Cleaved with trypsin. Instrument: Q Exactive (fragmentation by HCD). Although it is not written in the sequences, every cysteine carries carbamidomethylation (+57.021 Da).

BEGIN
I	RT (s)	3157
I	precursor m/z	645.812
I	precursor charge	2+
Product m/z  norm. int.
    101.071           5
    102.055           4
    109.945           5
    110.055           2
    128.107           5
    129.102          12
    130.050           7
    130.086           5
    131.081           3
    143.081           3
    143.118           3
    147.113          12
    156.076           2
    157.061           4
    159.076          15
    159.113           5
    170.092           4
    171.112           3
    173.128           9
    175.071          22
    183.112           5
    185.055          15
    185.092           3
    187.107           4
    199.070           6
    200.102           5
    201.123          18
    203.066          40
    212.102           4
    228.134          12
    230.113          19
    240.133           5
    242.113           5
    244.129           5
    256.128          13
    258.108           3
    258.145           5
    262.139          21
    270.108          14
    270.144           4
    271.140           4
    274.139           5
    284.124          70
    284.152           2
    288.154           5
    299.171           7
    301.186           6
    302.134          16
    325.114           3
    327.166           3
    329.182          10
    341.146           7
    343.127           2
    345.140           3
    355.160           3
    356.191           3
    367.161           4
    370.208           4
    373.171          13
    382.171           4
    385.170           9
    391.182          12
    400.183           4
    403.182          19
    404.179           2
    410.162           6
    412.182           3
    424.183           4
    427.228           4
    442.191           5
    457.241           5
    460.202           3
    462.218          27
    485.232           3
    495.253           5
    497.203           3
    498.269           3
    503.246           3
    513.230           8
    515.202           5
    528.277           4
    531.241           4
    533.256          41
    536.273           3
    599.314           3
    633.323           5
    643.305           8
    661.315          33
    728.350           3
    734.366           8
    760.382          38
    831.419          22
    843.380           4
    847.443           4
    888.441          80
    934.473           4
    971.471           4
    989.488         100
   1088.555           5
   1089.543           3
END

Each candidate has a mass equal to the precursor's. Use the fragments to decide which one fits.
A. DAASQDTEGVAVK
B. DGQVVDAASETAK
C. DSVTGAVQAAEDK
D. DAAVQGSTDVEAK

DSVTGAVQAAEDK, labeled C.

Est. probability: 0.99
Ions assigned: Imm-Q = 101.071 | Imm-E = 102.055 | y1-H2O = 129.102 | y1-NH3 = 130.086 | int(TG-CO) = 131.081 | int(AA) = 143.081 | int(AV-CO) = 143.118 | y1 = 147.113 | int(TG) = 159.076 | int(SV-CO) = 159.113 | int(AV) = 171.112 | int(VT-CO) = 173.128 | a2 = 175.071 | int(VT-H2O) = 183.112 | b2-H2O = 185.055 | int(SV) = 187.107 | int(QA) = 200.102 | int(VT) = 201.123 | b2 = 203.066 | int(TGA-H2O) = 212.102 | int(VQ) = 228.134 | int(TGA) = 230.113 | int(VTG-H2O) = 240.133 | y2-H2O = 244.129 | int(VTG) = 258.145 | y2 = 262.139 | int(SVT-H2O) = 270.144 | int(QAA) = 271.140 | a3 = 274.139 | b3-H2O = 284.124 | int(SVT) = 288.154 | int(AVQ) = 299.171 | b3 = 302.134 | int(VTGA) = 329.182 | int(GAVQ) = 356.191 | int(AVQA) = 370.208 | y3-H2O = 373.171 | b4-H2O = 385.170 | y3 = 391.182 | int(QAAE) = 400.183 | b4 = 403.182 | b5-H2O = 442.191 | b5 = 460.202 | y4 = 462.218 | y10^2 = 495.253 | a6 = 503.246 | b6-H2O = 513.230 | b6 = 531.241 | y5 = 533.256 | y11-NH3^2 = 536.273 | y6-H2O = 643.305 | y6 = 661.315 | y7 = 760.382 | y8 = 831.419 | y9 = 888.441 | y10-H2O = 971.471 | y10 = 989.488 | y11 = 1088.555